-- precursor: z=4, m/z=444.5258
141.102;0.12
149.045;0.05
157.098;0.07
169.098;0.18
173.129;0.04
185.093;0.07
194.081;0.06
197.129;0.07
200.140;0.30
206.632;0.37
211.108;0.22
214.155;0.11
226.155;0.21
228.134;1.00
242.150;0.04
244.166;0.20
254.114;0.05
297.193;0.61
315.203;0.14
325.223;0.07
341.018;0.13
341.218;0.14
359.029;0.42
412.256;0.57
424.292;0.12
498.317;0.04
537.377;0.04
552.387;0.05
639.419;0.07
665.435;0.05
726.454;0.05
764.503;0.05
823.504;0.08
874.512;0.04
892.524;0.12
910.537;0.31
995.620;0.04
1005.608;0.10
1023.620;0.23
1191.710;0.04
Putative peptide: VQIPKVVKSPSSLPAKP
Certainty: 90%
Mods: none
Precursor mass error: +1.4 ppm
Share of listed intensity explained: 72%
Bonds covered: 7 of 16
Source protein: SLAM family member 7 (Slamf7, Q8BHK6)
Observed mass: 1774.074 Da
Residues whose order the peaks leave open: V1-Q2, P4-V6, K8-L13, K16-P17
Fragment assignments: 244.166 -> y2+, 315.203 -> y3+, 412.256 -> y4+, 206.632 -> y4++, 228.134 -> b2+, 341.218 -> b3+, 665.435 -> b6+, 764.503 -> b7+, 226.155 -> y2-H2O+, 297.193 -> y3-H2O+, 1191.710 -> y12-H2O+, 211.108 -> b2-NH3+, 200.140 -> a2+, 141.102 -> internal-PA-CO, 157.098 -> internal-SP-CO, 169.098 -> internal-PA, 185.093 -> internal-SP, 214.155 -> internal-QI-CO, 242.150 -> internal-QI, 325.223 -> internal-PKV, 424.292 -> internal-PKVV, 552.387 -> internal-PKVVK, 639.419 -> internal-PKVVKS

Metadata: There was no protease digestion in this experiment. The spectra were recorded on Q Exactive.